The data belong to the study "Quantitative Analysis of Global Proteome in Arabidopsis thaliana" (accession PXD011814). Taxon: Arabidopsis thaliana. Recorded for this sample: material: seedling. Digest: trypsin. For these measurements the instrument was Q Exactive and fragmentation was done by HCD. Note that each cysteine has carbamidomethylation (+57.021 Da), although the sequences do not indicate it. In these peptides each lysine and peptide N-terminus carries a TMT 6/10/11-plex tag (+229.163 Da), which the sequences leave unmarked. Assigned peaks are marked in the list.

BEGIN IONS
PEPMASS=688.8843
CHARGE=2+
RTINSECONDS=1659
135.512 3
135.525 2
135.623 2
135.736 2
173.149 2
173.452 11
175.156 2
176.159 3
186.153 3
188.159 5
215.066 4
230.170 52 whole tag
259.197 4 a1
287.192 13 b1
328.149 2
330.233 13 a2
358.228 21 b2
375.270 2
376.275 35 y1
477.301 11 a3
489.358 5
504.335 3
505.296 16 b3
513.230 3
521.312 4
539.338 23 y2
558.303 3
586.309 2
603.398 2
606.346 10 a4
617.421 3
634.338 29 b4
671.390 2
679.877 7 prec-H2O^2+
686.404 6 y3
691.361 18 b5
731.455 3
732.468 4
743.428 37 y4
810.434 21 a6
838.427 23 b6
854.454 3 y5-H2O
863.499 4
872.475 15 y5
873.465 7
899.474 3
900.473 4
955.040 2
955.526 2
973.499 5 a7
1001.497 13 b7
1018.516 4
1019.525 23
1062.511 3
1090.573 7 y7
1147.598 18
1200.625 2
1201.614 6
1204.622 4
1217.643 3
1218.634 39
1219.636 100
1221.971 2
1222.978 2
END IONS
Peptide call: GAFEGFYK (prob. 0.99)
Mods: only the fixed ones
Formula: C61[13C]8H99N11[15N]2O16
Calculated mass: 1375.7542 Da
Error: -0.1 ppm
Cleavages seen: 7 of 7
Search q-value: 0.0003